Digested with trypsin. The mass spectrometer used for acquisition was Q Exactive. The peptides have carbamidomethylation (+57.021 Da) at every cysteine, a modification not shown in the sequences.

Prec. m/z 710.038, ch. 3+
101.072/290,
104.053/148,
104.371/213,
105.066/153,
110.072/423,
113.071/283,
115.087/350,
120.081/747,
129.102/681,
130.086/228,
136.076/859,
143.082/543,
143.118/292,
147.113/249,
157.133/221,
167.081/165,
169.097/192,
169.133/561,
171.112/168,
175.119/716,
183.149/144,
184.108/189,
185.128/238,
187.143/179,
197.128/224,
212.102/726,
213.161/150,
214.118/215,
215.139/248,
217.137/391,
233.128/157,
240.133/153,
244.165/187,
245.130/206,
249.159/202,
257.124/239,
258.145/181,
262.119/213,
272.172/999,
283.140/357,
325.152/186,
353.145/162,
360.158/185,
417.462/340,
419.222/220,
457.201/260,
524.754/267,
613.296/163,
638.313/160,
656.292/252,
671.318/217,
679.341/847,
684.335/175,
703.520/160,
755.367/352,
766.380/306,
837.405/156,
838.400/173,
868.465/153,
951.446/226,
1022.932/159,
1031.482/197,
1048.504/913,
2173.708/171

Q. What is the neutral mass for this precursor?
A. 2127.092 Da. Working: subtract the proton mass 1.00728 from the m/z, then multiply by 3.

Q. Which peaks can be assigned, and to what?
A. y1 147.113, y4 419.222, y6 679.341, y7 766.380, y8 837.405, y9 951.446, y10 1048.504, y10^2 524.754, b2 143.082, b3 214.118, b6 457.201, b8 656.292, b9 755.367, b10 868.465, y1-H2O 129.102, y1-NH3 130.086, y5-NH3^2 283.140, y10-NH3 1031.482, a2 115.087, internal-GAQ 257.124, imm Q 101.072, imm Y 136.076

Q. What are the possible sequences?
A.
  AAAADGAQVLLVPNASPYNTGK	99%

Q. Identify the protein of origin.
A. Glutamine-dependent NAD(+) synthetase (nadE, A0ABR4RF36), residues 161 to 182.